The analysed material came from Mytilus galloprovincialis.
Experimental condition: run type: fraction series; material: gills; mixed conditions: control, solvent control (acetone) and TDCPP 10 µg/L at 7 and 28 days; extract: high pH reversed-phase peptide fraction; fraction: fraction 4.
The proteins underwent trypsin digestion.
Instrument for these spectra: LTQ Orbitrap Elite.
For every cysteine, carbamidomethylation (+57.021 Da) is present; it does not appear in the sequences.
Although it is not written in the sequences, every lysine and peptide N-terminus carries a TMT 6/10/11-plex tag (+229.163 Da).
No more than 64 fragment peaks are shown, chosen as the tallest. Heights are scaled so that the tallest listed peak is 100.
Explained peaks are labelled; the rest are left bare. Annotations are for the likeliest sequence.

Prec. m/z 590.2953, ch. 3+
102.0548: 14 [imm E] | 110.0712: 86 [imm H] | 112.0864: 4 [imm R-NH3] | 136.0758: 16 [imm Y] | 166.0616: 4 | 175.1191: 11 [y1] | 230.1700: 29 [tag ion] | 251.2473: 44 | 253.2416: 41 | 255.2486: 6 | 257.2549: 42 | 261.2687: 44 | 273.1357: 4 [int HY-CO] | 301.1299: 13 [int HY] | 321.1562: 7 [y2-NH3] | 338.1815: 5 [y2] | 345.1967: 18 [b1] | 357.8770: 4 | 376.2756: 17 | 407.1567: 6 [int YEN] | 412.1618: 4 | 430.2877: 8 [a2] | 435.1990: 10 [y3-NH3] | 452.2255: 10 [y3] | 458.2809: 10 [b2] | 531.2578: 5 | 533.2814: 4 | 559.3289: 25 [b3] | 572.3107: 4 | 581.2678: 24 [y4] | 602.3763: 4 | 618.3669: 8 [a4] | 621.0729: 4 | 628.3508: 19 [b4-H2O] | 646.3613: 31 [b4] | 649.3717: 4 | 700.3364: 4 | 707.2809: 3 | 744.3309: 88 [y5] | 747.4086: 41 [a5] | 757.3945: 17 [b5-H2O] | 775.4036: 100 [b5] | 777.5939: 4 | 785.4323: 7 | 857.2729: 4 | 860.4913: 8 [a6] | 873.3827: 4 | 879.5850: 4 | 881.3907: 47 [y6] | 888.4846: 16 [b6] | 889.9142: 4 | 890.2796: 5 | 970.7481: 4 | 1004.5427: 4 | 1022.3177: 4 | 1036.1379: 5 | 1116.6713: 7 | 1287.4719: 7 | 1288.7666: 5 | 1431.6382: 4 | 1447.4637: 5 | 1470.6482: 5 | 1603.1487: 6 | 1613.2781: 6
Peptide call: DITSEIHYENYR
Estimated confidence: secure, 99%
Modified residues: only the fixed ones | Calculated monoisotopic mass: 1767.8631 Da | Mass error: +0.6 ppm | Backbone bonds with an ion: 11 of 11 | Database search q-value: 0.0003 | Organism: Mytilus galloprovincialis | Neutral mass: 1767.864 Da